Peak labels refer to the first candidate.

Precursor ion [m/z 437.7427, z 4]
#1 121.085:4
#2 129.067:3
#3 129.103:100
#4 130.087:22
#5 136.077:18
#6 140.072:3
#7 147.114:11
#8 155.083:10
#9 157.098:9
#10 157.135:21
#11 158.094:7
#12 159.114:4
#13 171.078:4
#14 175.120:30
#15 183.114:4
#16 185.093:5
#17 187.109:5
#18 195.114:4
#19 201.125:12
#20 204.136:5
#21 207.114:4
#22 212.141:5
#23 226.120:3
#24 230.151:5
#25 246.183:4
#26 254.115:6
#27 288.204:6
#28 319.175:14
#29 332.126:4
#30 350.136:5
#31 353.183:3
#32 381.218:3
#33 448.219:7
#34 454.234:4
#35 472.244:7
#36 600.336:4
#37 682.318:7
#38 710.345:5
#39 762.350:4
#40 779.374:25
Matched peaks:
m/z 175.120: y1
m/z 319.175: y3
m/z 448.219: y4
m/z 682.318: y6
m/z 779.374: y7
m/z 454.234: y8²⁺
m/z 158.094: y1-NH3
m/z 762.350: y7-NH3
m/z 157.135: a2
Sequence: AIKVEQATKPSFESGR 90%
Modified residues: none | Elemental formula: C76H126N22O25 | Theoretical neutral mass: 1746.9264 Da | Matched intensity: 29% | Backbone bonds with an ion: 6 of 15 | Protein: RNA-binding motif protein, X chromosome (RBMX, P38159) | Location: 78-93 | Observed mass: 1746.942 Da | Order taken from the database: A1-T8, S11-F12, S14-G15

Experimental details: The origin of the sample is Homo sapiens. Sample conditions: strain: MDA-MB-231; material: conditioned medium (secretome); health: breast cancer; time: 48 h conditioning. enzyme=trypsin. What were the spectra measured on? Q Exactive HF.